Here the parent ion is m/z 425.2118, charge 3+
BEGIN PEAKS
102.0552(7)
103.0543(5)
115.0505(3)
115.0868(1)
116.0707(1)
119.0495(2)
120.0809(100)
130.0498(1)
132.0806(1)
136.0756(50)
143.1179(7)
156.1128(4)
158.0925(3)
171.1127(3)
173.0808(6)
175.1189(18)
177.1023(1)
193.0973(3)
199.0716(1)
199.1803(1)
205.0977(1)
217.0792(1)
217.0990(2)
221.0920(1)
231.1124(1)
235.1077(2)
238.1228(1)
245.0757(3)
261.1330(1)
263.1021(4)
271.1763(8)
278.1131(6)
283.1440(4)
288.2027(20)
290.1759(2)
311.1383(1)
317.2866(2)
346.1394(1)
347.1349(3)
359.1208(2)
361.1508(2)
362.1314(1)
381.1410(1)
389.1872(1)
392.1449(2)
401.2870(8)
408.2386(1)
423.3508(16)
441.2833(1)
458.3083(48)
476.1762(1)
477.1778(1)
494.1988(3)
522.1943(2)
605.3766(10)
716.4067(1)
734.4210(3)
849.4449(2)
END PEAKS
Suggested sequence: GGYFDEFGIIR
Reliability: near certain
Molecular formula: C60H84N14O17
Calculated monoisotopic mass: 1272.6139 Da
Error: -0.2 ppm
From protein: Glucose-6-phosphate 1-dehydrogenase (G6PD, P11413)
Protein positions: 247-257
Measured neutral mass: 1272.614 Da
Order not fixed by the main ion series: none
Fragment assignments: 102.0552 immonium E; 115.0505 b2; 120.0809 immonium F; 136.0756 immonium Y; 143.1179 int. GI-CO; 158.0925 y1-NH3; 171.1127 int. GI; 175.1189 y1; 177.1023 int. FG-CO; 193.0973 int. GY-CO; 205.0977 int. FG; 221.0920 int. GY; 235.1077 int. FD-CO; 245.0757 int. DE; 263.1021 int. FD; 271.1763 y2-NH3; 278.1131 b3; 283.1440 int. YF-CO; 288.2027 y2; 311.1383 int. YF; 392.1449 int. FDE; 401.2870 y3; 441.2833 y4-NH3; 458.3083 y4; 522.1943 b5-H2O; 605.3766 y5; 716.4067 y6-H2O; 734.4210 y6; 849.4449 y7

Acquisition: This sample is of Homo sapiens origin. Ion dissociation was performed by HCD.